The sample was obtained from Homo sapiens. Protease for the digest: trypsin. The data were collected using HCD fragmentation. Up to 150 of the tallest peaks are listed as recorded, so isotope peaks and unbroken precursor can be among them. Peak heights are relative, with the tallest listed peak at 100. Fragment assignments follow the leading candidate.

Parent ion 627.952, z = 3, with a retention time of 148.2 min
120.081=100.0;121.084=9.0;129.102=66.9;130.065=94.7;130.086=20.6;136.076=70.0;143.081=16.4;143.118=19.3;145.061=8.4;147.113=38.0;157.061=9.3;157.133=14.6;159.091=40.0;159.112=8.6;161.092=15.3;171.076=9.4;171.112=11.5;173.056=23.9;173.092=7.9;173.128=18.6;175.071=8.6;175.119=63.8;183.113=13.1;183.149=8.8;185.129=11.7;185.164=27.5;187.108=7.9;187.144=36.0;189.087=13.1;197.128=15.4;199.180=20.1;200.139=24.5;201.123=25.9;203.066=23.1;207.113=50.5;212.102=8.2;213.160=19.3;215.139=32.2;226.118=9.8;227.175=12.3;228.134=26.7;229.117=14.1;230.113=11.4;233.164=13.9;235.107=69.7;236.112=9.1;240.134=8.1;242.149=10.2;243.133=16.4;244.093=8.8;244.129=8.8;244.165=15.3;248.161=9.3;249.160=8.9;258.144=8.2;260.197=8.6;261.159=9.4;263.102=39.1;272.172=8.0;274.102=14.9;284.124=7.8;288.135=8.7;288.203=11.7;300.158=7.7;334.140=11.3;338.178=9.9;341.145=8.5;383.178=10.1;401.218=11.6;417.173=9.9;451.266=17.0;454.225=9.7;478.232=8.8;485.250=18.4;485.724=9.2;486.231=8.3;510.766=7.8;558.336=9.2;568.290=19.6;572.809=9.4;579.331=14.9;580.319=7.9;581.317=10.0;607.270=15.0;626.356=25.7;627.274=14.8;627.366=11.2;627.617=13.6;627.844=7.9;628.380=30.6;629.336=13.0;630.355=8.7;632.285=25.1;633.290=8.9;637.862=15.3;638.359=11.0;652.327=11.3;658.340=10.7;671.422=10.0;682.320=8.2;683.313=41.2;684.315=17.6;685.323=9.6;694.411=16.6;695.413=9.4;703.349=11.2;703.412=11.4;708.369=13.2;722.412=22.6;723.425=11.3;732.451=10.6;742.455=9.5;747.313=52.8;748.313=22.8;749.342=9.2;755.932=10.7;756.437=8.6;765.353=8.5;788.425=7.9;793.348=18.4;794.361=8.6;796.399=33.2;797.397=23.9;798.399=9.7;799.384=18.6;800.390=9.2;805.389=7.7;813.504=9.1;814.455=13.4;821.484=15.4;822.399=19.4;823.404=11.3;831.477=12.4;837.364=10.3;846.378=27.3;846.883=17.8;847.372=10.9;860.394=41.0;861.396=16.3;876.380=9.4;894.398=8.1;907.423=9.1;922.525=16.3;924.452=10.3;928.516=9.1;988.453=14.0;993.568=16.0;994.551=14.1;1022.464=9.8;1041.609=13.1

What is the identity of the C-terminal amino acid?
R = arginine.

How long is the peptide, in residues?
A total of 14 residues.

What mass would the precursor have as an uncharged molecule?
Multiplying (m/z − 1.00728) by 3 gives a neutral mass of 1880.834 Da.

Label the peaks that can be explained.
175.119 = y(1) +R, 338.178 = y(2) +Y, 485.250 = y(3) +F, 632.285 = y(4) +M(+15.99), 747.313 = y(5) +D, 860.394 = y(6) +L, 988.453 = y(7) +Q, 235.107 = b(2) +SF, 478.232 = b(4) +KD, 607.270 = b(5) +E, 793.348 = b(6) +W, 894.398 = b(7) +T, 1022.464 = b(8) +Q, 568.290 = y(4)-CH4SO, 683.313 = y(5)-CH4SO, 796.399 = y(6)-CH4SO, 924.452 = y(7)-CH4SO, 485.724 = y(7)-H2O++, 876.380 = b(7)-H2O, 207.113 = a(2), 765.353 = a(6), 417.173 = int(EWT), 120.081 = immonium F, 136.076 = immonium Y, 159.091 = immonium W, 121.084 = immonium F 13C, 236.112 = b(2) 13C, 633.290 = y(4) 13C, 684.315 = y(5)-CH4SO 13C, 685.323 = y(5)-CH4SO 13C2, 748.313 = y(5) 13C, 797.397 = y(6)-CH4SO 13C, 798.399 = y(6)-CH4SO 13C2, 861.396 = y(6) 13C

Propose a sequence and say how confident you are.
SFKDEWTQLDM(+15.99)FYR, near certain

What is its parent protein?
L-aminoadipate-semialdehyde dehydrogenase-phosphopantetheinyl transferase (AASDHPPT, Q9NRN7), residues 162 to 175.

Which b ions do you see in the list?
b2, b4, b5, b6, b7 and b8.

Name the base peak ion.
m/z 120.081 represents immonium F, namely the immonium ion of phenylalanine.

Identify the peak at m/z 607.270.
The signal at m/z 607.270 is annotated b(5): the first 5 residues (SFKDE), charge 1+.